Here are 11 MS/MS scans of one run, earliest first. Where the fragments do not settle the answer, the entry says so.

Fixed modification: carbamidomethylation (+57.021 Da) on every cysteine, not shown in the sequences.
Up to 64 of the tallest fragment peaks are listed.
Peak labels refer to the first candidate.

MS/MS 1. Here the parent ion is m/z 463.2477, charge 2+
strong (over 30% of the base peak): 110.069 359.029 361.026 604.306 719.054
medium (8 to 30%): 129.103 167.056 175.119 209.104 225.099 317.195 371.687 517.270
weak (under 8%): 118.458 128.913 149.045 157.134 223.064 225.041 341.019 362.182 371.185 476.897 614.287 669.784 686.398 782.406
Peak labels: 175.119 -> y1+; 317.195 -> y3+; 517.270 -> y5+; 604.306 -> y6+; 371.185 -> y7++; 362.182 -> y7-H2O++; 157.134 -> a2+; 209.104 -> internal AH; 225.099 -> internal HS; 110.069 -> immonium H
ID: LAHSAEAAR
Probability: 0.99
Neutral mass: 924.481 Da

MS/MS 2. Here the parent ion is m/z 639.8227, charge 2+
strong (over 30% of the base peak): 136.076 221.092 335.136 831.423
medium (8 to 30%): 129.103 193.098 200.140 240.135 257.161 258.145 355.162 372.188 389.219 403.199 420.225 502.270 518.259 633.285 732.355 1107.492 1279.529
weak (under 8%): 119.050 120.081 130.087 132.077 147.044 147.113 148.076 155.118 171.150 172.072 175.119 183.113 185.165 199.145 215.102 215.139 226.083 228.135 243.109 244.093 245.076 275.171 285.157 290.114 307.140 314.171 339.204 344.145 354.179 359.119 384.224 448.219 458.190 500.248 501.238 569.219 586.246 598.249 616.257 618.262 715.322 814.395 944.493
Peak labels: 147.113 -> y1+; 275.171 -> y2+; 389.219 -> y3+; 518.259 -> y4+; 633.285 -> y5+; 732.355 -> y6+; 831.423 -> y7+; 221.092 -> b2+; 335.136 -> b3+; 448.219 -> b4+; 129.103 -> y1-H2O+; 130.087 -> y1-NH3+; 257.161 -> y2-H2O+; 258.145 -> y2-NH3+; 372.188 -> y3-NH3+; 500.248 -> y4-H2O+; 501.238 -> y4-NH3+; 616.257 -> y5-NH3+; 715.322 -> y6-NH3+; 814.395 -> y7-NH3+; 193.098 -> a2+; 307.140 -> a3+; 420.225 -> a4+; 171.150 -> internal VV-CO; 172.072 -> internal GN; 199.145 -> internal VV; 200.140 -> internal NI-CO; 215.102 -> internal VD; 226.083 -> internal EN-H2O; 228.135 -> internal NI; 243.109 -> internal NQ; 244.093 -> internal EN; 245.076 -> internal DE; 285.157 -> internal GNI; 314.171 -> internal VVD; 344.145 -> internal VDE; 359.119 -> internal DEN; 384.224 -> internal GNIV; 458.190 -> internal VDEN; 136.076 -> immonium Y
ID: YGNIVVDENQK
Probability: 0.99
Neutral mass: 1277.631 Da

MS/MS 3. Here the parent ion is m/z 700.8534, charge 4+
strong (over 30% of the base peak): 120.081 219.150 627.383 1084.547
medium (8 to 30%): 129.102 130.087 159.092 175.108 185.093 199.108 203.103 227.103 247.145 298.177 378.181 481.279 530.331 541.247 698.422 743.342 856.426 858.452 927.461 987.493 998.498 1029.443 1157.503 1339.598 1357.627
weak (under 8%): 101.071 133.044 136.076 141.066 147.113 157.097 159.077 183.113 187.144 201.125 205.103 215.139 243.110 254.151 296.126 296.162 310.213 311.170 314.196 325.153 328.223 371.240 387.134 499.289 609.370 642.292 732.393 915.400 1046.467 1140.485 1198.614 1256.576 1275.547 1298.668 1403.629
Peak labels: 147.113 -> y1+; 530.331 -> y5+; 627.383 -> y6+; 314.196 -> y6++; 698.422 -> y7+; 858.452 -> y8+; 987.493 -> y9+; 1084.547 -> y10+; 1298.668 -> y12+; 247.145 -> b2+; 1403.629 -> b11+; 129.102 -> y1-H2O+; 130.087 -> y1-NH3+; 609.370 -> y6-H2O+; 743.342 -> b12-NH3++; 219.150 -> a2+; 141.066 -> internal TG-H2O; 159.077 -> internal TG; 183.113 -> internal VT-H2O; 187.144 -> internal TI-CO; 199.108 -> internal PT; 201.125 -> internal VT; 215.139 -> internal TI; 227.103 -> internal PE; 243.110 -> internal QN; 296.162 -> internal PPT; 387.134 -> internal PEC; 481.279 -> internal PPTGK; 101.071 -> immonium Q; 120.081 -> immonium F; 133.044 -> immonium C(cam); 159.092 -> immonium W
ID: FVADWEREQNQVTIPECAPPTGKK
Probability: 0.90
Neutral mass: 2799.384 Da
Looks chimeric with: TTLSAAITTYCAK, charge 2, m/z 700.86; its peaks: 203.103 -> b2+; 378.181 -> y3+; 541.247 -> y4+; 642.292 -> y5+; 856.426 -> y7+; 927.461 -> y8+; 998.498 -> y9+; 1198.614 -> y11+

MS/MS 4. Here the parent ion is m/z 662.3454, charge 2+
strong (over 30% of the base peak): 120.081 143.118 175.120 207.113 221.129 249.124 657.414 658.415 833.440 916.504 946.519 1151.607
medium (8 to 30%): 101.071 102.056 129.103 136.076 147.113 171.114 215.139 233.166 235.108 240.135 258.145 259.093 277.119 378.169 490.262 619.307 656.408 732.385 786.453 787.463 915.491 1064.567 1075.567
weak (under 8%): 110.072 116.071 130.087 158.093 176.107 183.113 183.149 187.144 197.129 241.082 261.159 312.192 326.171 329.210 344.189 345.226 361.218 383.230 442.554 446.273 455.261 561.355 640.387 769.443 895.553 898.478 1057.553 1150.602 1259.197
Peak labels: 175.120 -> y1+; 361.218 -> y3+; 490.262 -> y4+; 619.307 -> y5+; 732.385 -> y6+; 833.440 -> y7+; 946.519 -> y8+; 1075.567 -> y9+; 249.124 -> b2+; 378.169 -> b3+; 158.093 -> y1-NH3+; 344.189 -> y3-NH3+; 1057.553 -> y9-H2O+; 221.129 -> a2+; 102.056 -> immonium E; 120.081 -> immonium F
ID: TFEITIEEVSR
Probability: 0.99
Neutral mass: 1322.676 Da

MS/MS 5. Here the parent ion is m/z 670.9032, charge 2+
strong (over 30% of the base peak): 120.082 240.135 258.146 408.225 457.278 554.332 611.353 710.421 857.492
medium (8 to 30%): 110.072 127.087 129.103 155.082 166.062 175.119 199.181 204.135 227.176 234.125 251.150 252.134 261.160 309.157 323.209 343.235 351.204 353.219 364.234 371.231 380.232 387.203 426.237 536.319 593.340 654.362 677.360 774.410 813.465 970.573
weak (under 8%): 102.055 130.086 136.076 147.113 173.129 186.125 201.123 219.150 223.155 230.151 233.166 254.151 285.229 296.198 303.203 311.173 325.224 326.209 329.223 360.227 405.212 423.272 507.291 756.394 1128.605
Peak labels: 147.113 -> y1+; 204.135 -> y2+; 303.203 -> y3+; 360.227 -> y4+; 457.278 -> y5+; 554.332 -> y6+; 611.353 -> y7+; 710.421 -> y8+; 857.492 -> y9+; 970.573 -> y10+; 258.146 -> b3+; 371.231 -> b4+; 129.103 -> y1-H2O+; 130.086 -> y1-NH3+; 186.125 -> y2-H2O+; 240.135 -> b3-H2O+; 353.219 -> b4-H2O+; 230.151 -> a3+; 343.235 -> a4+; 127.087 -> internal GP-CO; 155.082 -> internal GP; 173.129 -> internal SI-CO; 199.181 -> internal II-CO; 201.123 -> internal SI; 227.176 -> internal II; 233.166 -> internal LF-CO; 252.134 -> internal GPP; 254.151 -> internal VGP; 261.160 -> internal LF; 309.157 -> internal GPPG; 311.173 -> internal PGVG; 351.204 -> internal VGPP; 408.225 -> internal PPGVG; 120.082 -> immonium F
ID: GSIILFVGPPGVGK
Probability: 0.99
Neutral mass: 1339.792 Da
Looks chimeric with: IHLFMGGIGPDGHIAFNEPGSSLASR, charge 4, m/z 670.84; its peaks: 175.119 -> y1+; 251.150 -> b2+; 364.234 -> b3+; 677.360 -> y7+; 756.394 -> b7+; 774.410 -> y8+

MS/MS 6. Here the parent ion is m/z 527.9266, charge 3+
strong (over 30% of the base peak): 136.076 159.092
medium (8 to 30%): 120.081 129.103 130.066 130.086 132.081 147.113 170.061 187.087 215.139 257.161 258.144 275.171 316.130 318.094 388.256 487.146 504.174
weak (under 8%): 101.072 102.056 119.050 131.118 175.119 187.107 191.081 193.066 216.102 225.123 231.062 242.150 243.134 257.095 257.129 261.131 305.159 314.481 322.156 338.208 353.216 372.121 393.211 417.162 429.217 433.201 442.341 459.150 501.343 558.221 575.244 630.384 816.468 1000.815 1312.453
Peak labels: 147.113 -> y1+; 275.171 -> y2+; 388.256 -> y3+; 501.343 -> y4+; 630.384 -> y5+; 816.468 -> y6+; 504.174 -> b4+; 129.103 -> y1-H2O+; 130.086 -> y1-NH3+; 257.161 -> y2-H2O+; 258.144 -> y2-NH3+; 215.139 -> internal EI-CO; 225.123 -> internal EI-H2O; 231.062 -> internal DD; 242.150 -> internal LQ; 243.134 -> internal EI; 316.130 -> internal WE; 318.094 -> internal SDD; 417.162 -> internal SDDV; 429.217 -> internal WEI; 101.072 -> immonium Q; 102.056 -> immonium E; 136.076 -> immonium Y; 159.092 -> immonium W
ID: WSDDVYWEILQK
Probability: 0.99
Neutral mass: 1580.758 Da

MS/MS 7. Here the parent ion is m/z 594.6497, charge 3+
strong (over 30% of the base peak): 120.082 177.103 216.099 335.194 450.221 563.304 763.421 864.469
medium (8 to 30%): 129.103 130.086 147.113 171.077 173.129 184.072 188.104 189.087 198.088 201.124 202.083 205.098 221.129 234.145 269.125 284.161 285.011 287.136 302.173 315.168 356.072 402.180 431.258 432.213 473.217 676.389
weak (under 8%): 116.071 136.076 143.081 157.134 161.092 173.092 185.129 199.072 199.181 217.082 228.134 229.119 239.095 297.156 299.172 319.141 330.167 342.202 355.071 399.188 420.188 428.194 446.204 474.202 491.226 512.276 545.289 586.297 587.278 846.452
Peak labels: 147.113 -> y1+; 234.145 -> y2+; 335.194 -> y3+; 450.221 -> y4+; 563.304 -> y5+; 676.389 -> y6+; 763.421 -> y7+; 864.469 -> y8+; 205.098 -> b2+; 319.141 -> b3+; 420.188 -> b4+; 491.226 -> b5+; 129.103 -> y1-H2O+; 130.086 -> y1-NH3+; 432.213 -> y4-H2O+; 545.289 -> y5-H2O+; 846.452 -> y8-H2O+; 402.180 -> b4-H2O+; 473.217 -> b5-H2O+; 474.202 -> b5-NH3+; 586.297 -> b6-H2O+; 587.278 -> b6-NH3+; 177.103 -> a2+; 157.134 -> internal AI-CO; 161.092 -> internal TS-CO; 171.077 -> internal TS-H2O; 173.092 -> internal TA; 173.129 -> internal SL-CO; 184.072 -> internal NS-H2O; 185.129 -> internal AI; 188.104 -> internal NT-CO; 189.087 -> internal TS; 198.088 -> internal NT-H2O; 199.072 -> internal DT-H2O; 201.124 -> internal SL; 202.083 -> internal NS; 216.099 -> internal NT; 217.082 -> internal DT; 228.134 -> internal IN; 229.119 -> internal LD; 269.125 -> internal NTA-H2O; 284.161 -> internal SLT-H2O; 287.136 -> internal NTA; 297.156 -> internal INS-H2O; 299.172 -> internal AIN; 302.173 -> internal SLT; 315.168 -> internal INS; 330.167 -> internal LDT; 342.202 -> internal ILD; 120.082 -> immonium F
ID: GFNTAINSLTSILDTSK
Probability: 0.50
Other contenders: GFNTAINSITSILDTSK, probability 0.50
Mass alone cannot separate the I and L versions.
Neutral mass: 1780.927 Da

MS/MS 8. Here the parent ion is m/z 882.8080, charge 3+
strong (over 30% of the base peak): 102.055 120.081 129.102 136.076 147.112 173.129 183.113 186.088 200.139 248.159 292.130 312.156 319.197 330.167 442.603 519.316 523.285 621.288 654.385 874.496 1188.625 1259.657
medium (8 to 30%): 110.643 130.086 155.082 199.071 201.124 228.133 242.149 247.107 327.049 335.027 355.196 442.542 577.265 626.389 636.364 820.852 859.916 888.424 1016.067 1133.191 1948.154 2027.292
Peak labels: 147.112 -> y1+; 248.159 -> y2+; 319.197 -> y3+; 519.316 -> y5+; 874.496 -> y8+; 1188.625 -> y11+; 1259.657 -> y12+; 201.124 -> b2+; 330.167 -> b3+; 621.288 -> b5+; 129.102 -> y1-H2O+; 130.086 -> y1-NH3+; 183.113 -> b2-H2O+; 312.156 -> b3-H2O+; 173.129 -> a2+; 155.082 -> internal PG; 186.088 -> internal AN; 200.139 -> internal NL-CO; 228.133 -> internal NL; 242.149 -> internal LQ; 292.130 -> internal YQ; 355.196 -> internal PGLS; 102.055 -> immonium E; 136.076 -> immonium Y
ID: LSEYQPGLSSVLIANAENLQSLATK
Probability: 0.90
Neutral mass: 2645.402 Da

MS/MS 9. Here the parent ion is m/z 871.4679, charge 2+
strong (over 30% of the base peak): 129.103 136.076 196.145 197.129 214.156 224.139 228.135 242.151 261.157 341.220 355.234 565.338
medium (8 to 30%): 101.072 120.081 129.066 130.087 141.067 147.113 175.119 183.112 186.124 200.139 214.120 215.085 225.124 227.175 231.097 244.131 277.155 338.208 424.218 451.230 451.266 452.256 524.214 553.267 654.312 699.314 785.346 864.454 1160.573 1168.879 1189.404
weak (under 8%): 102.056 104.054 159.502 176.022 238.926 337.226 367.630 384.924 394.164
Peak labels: 147.113 -> y1+; 261.157 -> y2+; 424.218 -> y3+; 553.267 -> y4+; 654.312 -> y5+; 785.346 -> y6+; 1160.573 -> y9+; 242.151 -> b2+; 355.234 -> b3+; 129.103 -> y1-H2O+; 130.087 -> y1-NH3+; 244.131 -> y2-NH3+; 224.139 -> b2-H2O+; 225.124 -> b2-NH3+; 337.226 -> b3-H2O+; 338.208 -> b3-NH3+; 451.266 -> b4-H2O+; 452.256 -> b4-NH3+; 565.338 -> b5-NH3+; 101.072 -> a1+; 214.156 -> a2+; 200.139 -> internal LN-CO; 227.175 -> internal LL; 228.135 -> internal LN; 231.097 -> internal TE; 277.155 -> internal LY; 341.220 -> internal LLN; 394.164 -> internal TEY; 102.056 -> immonium E; 104.054 -> immonium M; 136.076 -> immonium Y
ID: QLLNILYVMTEYNK
Probability: 0.99
Neutral mass: 1740.921 Da

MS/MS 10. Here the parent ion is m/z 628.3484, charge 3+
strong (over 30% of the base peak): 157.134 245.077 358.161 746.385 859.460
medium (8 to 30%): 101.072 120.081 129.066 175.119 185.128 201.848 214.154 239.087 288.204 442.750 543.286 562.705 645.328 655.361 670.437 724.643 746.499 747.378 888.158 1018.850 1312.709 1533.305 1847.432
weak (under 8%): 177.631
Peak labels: 175.119 -> y1+; 288.204 -> y2+; 645.328 -> y5+; 746.385 -> y6+; 859.460 -> y7+; 185.128 -> b2+; 655.361 -> b6+; 157.134 -> a2+; 245.077 -> internal DE; 358.161 -> internal IDE; 101.072 -> immonium Q
ID: AIIDELIQQITNNELR
Probability: 0.90
Neutral mass: 1882.023 Da

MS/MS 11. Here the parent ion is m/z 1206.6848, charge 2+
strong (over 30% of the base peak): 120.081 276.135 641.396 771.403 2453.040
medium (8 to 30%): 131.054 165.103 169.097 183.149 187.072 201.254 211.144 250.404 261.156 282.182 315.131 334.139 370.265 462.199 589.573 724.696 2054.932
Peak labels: 261.156 -> y2+; 641.396 -> y6+; 187.072 -> b2+; 334.139 -> b3+; 462.199 -> b4+; 169.097 -> internal PA; 183.149 -> internal IP-CO; 211.144 -> internal IP; 276.135 -> internal FQ; 282.182 -> internal IPA; 315.131 -> internal QDA; 120.081 -> immonium F
ID: GEFQIPLFQDAVLLSIPALVNK
Probability: 0.60
Other contenders: something else, probability 0.40
Neutral mass: 2411.355 Da

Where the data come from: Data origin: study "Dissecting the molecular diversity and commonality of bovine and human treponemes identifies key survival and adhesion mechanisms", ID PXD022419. Experimental condition: material: cell pellet. Proteins were cut into peptides with trypsin. Data were collected on Q Exactive.